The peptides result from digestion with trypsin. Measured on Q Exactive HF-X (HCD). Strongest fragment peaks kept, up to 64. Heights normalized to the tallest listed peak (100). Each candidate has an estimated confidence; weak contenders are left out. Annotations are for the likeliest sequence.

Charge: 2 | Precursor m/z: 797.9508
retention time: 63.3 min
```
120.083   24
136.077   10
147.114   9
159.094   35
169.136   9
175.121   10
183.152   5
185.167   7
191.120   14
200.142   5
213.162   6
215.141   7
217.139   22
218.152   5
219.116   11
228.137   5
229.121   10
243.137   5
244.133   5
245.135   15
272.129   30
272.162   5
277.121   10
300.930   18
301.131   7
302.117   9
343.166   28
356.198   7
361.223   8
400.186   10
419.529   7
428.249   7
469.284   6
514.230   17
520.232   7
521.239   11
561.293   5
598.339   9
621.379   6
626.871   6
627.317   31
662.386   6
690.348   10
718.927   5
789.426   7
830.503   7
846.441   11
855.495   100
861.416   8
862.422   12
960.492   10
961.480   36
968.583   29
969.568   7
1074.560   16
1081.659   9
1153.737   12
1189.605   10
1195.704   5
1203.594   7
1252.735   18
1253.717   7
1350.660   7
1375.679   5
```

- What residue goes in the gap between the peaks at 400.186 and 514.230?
  The observed gap, 114.044, agrees with the residue mass of asparagine (N), 114.043.

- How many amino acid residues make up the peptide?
  Length: 14 residues.

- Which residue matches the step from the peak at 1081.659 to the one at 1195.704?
  Taking the difference yields 114.045, in agreement with asparagine (N), residue mass 114.043.

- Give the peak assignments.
  120.08	imm. F
175.12	y1
200.14	internal NL-28
228.14	internal NL
244.13	a2
272.13	b2
343.17	b3
356.20	internal LAGN
361.22	y3
400.19	b4
428.25	y7(2+)
514.23	b5
561.29	b10(2+)
621.38	y5
626.87	y11(2+)
627.32	b6
662.39	y12(2+)
718.93	y13(2+)
789.43	prec-17(2+)
855.50	y7
968.58	y8
1081.66	y9
1195.70	y10
1252.74	y11

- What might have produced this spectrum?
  {"[Carbamyl]-DLAGNLLPHFISVR": "highly likely"}